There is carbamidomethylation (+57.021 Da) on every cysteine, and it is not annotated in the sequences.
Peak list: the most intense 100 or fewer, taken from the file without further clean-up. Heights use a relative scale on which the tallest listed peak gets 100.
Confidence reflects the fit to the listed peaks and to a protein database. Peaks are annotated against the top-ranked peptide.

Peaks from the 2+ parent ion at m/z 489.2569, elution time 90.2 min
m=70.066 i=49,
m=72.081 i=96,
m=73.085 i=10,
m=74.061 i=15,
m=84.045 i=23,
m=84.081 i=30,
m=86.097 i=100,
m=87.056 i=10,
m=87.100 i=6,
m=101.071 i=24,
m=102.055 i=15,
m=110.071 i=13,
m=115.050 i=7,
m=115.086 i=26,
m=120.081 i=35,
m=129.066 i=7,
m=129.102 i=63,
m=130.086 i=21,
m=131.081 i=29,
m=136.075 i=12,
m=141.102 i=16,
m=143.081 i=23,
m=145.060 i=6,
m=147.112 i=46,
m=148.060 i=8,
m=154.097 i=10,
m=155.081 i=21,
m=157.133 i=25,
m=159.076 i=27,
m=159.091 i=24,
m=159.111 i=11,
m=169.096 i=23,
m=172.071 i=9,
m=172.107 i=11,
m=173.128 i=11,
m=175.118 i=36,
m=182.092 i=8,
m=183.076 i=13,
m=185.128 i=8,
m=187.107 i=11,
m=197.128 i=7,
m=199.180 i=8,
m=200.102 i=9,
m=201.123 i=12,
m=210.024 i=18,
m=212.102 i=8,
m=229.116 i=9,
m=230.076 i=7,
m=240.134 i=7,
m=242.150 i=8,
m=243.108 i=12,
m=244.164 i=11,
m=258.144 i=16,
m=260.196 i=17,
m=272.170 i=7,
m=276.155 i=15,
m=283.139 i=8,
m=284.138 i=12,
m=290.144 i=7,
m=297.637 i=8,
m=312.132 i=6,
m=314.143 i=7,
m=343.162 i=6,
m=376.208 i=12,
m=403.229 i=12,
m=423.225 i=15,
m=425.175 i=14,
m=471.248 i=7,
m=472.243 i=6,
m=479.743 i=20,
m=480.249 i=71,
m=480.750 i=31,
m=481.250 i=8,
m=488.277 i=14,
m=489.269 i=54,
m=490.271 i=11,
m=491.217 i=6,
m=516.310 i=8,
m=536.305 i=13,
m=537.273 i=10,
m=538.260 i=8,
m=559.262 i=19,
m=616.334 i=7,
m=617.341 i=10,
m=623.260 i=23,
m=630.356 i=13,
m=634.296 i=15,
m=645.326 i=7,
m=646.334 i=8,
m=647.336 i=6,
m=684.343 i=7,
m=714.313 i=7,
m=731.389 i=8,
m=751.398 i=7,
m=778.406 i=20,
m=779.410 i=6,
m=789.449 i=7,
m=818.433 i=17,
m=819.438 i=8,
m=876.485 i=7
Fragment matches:
y1 147.112
y2 276.155
y3 423.225
y4 536.305
y7 778.406
b2 200.102
b4 314.143
y1-H2O 129.102
y1-NH3 130.086
y2-H2O 258.144
b2-H2O 182.092
b2-NH3 183.076
b5-NH3 425.175
b6-H2O 537.273
b6-NH3 538.260
b7-H2O 684.343
a1 101.071
a2 172.107
precursor-H2O²⁺ 480.249
int GGQ 243.108
immonium Q-NH3 84.045
immonium K-NH3 84.081
immonium L/I 86.097
immonium F 120.081
immonium L/I 13C 87.100
precursor-H2O²⁺ 13C 480.750
precursor-H2O²⁺ 13C2 481.250
y7 13C 779.410
Call: QAGGQLFQ[+0.9840]K (prob. 99%)
PTMs: deamidation on Q8
Precursor error: +1.5 ppm
Backbone bonds with an ion: 6 of 8
Observed mass: 976.499 Da
Residues whose order the peaks leave open: Q1-A2

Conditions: Sample details: organism: Synechococcus; treatment: cyanophage infection. Cleaved with trypsin. Fragment spectra were generated by HCD and measured on Q Exactive.